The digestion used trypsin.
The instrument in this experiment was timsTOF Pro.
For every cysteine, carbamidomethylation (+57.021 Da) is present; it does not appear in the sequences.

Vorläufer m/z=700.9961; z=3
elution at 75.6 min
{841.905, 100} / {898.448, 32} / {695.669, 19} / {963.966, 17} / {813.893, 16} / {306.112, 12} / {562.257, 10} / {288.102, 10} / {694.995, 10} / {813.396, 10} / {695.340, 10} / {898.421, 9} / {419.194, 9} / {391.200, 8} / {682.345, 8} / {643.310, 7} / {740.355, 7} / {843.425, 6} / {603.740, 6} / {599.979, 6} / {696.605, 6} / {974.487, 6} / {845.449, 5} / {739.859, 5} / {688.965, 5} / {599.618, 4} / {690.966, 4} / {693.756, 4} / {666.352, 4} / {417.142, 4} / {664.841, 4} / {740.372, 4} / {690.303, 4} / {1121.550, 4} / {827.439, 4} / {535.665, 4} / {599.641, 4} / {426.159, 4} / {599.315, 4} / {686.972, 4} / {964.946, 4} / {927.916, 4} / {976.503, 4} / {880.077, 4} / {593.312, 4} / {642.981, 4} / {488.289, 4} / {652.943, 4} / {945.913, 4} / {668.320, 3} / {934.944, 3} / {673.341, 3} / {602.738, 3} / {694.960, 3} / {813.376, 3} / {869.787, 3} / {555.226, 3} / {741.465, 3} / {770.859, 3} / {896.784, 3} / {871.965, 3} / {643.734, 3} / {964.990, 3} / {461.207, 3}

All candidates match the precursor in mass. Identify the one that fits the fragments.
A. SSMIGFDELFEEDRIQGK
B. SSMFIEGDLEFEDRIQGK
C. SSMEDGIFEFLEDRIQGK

Option A. Totals of matched b and y ions: 11 for A, 5 for B and 4 for C.

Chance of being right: 90%
Assigned peaks: 845.45 y7, 974.49 y8 +E, 1121.55 y9 +F, 682.35 y11++ +EL, 739.86 y12++ +D, 813.40 y13++ +F, 841.91 y14++ +G, 898.45 y15++ +I, 963.97 y16++ +M, 642.98 y16+++, 306.11 b3 +SSM, 419.19 b4 +I, 827.44 y7-H2O, 673.34 y11-H2O++, 288.10 b3-H2O, 391.20 a4, 695.00 parent-H2O+++, 643.31 y16+++ isotope, 740.36 y12++ isotope, 813.89 y13++ isotope